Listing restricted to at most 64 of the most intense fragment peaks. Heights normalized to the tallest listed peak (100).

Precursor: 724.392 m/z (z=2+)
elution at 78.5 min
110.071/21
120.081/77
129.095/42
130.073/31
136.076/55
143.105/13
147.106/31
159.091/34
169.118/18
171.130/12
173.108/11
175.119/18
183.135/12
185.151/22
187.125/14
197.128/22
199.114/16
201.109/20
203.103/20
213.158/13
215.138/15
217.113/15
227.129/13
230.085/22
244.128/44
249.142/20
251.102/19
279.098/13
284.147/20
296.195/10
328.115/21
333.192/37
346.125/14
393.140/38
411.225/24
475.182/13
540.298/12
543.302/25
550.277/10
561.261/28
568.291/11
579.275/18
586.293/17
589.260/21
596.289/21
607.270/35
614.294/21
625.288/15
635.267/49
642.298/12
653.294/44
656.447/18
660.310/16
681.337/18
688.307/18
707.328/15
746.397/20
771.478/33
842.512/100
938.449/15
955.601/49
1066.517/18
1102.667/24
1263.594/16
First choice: EDTFIADLVVGLR [0.99]
Modified residues: none | Molecular formula: C65H106N16O21 | Backbone bonds with an ion: 6 of 12 | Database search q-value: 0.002 | Observed mass: 1446.769 Da | Specificity: one end was not made by the enzyme | Order taken from the database: E1-T3, L8-L12
Fragment annotation: 175.119 -> y1; 656.447 -> y6; 771.478 -> y7; 842.512 -> y8; 955.601 -> y9; 1102.667 -> y10; 346.125 -> b3; 328.115 -> b3-H2O; 475.182 -> b4-H2O; 120.081 -> imm F

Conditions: The enzyme used for digestion was trypsin.